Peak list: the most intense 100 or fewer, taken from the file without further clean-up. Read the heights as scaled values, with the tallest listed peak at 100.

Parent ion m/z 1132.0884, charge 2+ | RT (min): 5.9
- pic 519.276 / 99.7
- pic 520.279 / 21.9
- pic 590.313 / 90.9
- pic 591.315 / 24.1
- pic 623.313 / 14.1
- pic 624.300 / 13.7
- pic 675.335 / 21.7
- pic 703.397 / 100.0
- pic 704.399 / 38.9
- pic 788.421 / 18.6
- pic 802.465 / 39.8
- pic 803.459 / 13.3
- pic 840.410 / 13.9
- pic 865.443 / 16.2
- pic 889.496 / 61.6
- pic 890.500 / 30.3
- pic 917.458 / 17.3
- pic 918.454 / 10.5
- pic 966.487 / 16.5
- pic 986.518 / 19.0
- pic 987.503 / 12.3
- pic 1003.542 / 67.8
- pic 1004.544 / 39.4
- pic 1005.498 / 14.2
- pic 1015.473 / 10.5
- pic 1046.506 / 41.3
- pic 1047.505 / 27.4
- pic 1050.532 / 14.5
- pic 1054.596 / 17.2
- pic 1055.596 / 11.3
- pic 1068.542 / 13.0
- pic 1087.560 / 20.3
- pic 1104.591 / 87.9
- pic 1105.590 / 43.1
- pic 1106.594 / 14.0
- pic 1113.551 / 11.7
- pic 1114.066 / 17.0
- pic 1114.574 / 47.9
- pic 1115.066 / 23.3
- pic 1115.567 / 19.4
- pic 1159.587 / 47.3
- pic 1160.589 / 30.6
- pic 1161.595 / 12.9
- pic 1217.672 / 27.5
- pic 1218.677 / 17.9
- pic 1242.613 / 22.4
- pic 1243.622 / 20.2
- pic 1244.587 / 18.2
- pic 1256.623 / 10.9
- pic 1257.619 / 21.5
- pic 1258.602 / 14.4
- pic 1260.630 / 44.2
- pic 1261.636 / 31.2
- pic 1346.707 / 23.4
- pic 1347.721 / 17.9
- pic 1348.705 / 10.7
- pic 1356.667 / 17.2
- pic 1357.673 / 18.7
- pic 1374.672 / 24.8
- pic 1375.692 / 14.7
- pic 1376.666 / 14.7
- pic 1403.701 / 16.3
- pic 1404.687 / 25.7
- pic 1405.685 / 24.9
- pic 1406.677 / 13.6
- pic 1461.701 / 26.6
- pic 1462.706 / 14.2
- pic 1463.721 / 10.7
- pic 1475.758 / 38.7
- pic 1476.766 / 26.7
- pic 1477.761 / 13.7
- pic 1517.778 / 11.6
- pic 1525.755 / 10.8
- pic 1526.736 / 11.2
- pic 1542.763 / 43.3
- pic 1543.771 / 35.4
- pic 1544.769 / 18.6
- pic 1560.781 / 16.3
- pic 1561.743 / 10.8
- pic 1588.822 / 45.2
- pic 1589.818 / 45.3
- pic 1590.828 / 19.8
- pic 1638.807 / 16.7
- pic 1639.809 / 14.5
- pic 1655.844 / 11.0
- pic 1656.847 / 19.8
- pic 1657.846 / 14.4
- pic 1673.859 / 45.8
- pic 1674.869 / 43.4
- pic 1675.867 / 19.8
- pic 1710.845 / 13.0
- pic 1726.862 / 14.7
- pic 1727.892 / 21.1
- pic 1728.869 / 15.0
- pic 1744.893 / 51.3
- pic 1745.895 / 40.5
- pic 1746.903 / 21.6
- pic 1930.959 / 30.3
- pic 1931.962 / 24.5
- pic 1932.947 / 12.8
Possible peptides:
- EALDFVIEEITNSVLAGESVK (98%)
Modified residues: none | Calculated monoisotopic mass: 2262.1631 Da | Precursor error: -0.4 ppm | Matched intensity: 78% | Backbone bonds with an ion: 12 of 20 | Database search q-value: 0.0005
Fragment matches:
- y(5), 519.276
- y(6), 590.313
- y(7), 703.397
- y(8), 802.465
- y(9), 889.496
- y(10), 1003.542
- y(11), 1104.591
- y(12), 1217.672
- y(13), 1346.707
- y(14), 1475.758
- y(15), 1588.822
- b(6), 675.335
- b(7), 788.421
- b(8), 917.458
- b(9), 1046.506
- b(10), 1159.587
- b(11), 1260.630
- b(12), 1374.672
- b(13), 1461.701
- b(14), 1560.781
- b(15), 1673.859
- b(16), 1744.893
- b(18), 1930.959
- y(10)-NH3, 986.518
- y(11)-NH3, 1087.560
- y(18)-H2O++, 966.487
- b(11)-H2O, 1242.613
- b(12)-H2O, 1356.667
- b(14)-H2O, 1542.763
- b(15)-H2O, 1655.844
- b(15)-NH3, 1656.847
- b(16)-H2O, 1726.862
- b(16)-NH3, 1727.892
- y(5) isotope, 520.279
- y(6) isotope, 591.315
- y(7) isotope, 704.399
- y(9) isotope, 890.500
- b(8) isotope, 918.454
- y(10) isotope, 1004.544
- b(9) isotope, 1047.505
- y(11) isotope, 1105.590
- y(11) 2nd isotope, 1106.594
- b(10) isotope, 1160.589
- b(10) 2nd isotope, 1161.595
- y(12) isotope, 1218.677
- b(11)-H2O isotope, 1243.622
- b(11) isotope, 1261.636
- y(13) isotope, 1347.721
- b(12)-H2O isotope, 1357.673
- b(13) isotope, 1462.706
- b(13) 2nd isotope, 1463.721
- y(14) isotope, 1476.766
- y(14) 2nd isotope, 1477.761
- b(14)-H2O isotope, 1543.771
- b(14)-H2O 2nd isotope, 1544.769
- y(15) isotope, 1589.818
- y(15) 2nd isotope, 1590.828
- b(15)-NH3 isotope, 1657.846
- b(15) isotope, 1674.869
- b(15) 2nd isotope, 1675.867
- b(16) isotope, 1745.895
- b(16) 2nd isotope, 1746.903
- b(18) isotope, 1931.962

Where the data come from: The study develops a proteomic stable isotope probing method that identifies and quantifies 15N incorporation into thousands of proteins from microbial community samples. It was validated with acid mine drainage biofilm standards of known 15N enrichment and then used to follow 15N flow from established into regrowing biofilms over time. These runs are repeat injections of one dynamic SIP sample at the first time point. Sample details: organism: acid mine drainage microbial community; material: biofilm; time: time point 0; setting: laboratory bioreactor, 40 °C, aerobic. The protein sample was treated with trypsin for digestion. Note that the data were acquired on LTQ Orbitrap Velos with CID fragmentation.